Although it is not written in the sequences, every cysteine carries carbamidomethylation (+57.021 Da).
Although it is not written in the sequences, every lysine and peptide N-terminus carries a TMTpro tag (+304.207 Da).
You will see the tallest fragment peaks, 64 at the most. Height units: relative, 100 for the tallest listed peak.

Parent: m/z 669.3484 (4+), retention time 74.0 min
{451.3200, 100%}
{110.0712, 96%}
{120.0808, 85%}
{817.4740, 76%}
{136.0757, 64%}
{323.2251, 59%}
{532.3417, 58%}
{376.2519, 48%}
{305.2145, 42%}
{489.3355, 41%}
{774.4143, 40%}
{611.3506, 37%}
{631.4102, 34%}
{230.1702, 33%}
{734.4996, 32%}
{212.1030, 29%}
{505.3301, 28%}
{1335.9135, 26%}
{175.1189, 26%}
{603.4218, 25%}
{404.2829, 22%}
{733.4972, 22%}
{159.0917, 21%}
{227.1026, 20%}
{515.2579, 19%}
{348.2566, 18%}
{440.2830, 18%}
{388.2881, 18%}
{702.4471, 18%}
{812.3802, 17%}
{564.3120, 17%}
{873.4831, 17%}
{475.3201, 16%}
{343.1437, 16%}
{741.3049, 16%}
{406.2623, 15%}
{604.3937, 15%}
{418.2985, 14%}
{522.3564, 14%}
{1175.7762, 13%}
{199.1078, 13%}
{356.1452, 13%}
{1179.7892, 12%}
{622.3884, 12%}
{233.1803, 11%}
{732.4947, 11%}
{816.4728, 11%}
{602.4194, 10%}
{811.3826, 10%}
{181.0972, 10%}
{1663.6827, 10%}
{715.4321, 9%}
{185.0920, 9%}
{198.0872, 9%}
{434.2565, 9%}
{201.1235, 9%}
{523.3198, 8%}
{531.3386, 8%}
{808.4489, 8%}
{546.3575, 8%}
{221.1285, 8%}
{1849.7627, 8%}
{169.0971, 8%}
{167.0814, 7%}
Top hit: AVGVADPEESSPNMIVYCK [firm]
Chemical formula: C104[13C]14H190N24[15N]4O37S2
Bonds covered: 10 of 18
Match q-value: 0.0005
Residues the ladder does not order: P7-I15
Ions assigned:
451.32	y1
611.35	y2
774.41	y3
873.48	y4
376.25	b1
475.32	b2
532.34	b3
631.41	b4
702.45	b5
817.47	b6
348.26	a1
343.14	internal-PNM
356.15	internal-PEE
136.08	Y immonium
305.21	intact tag

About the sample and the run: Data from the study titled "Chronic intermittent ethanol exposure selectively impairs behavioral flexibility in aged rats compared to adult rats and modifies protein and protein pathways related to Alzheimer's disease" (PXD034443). The material is from Rattus norvegicus. Conditions of this sample: material: hippocampus; time: young adult (8 weeks old at start); tmt mix: ethanol gavage and water gavage rats; fraction: 23. Digested with trypsin. Instrument for these spectra: Q Exactive HF.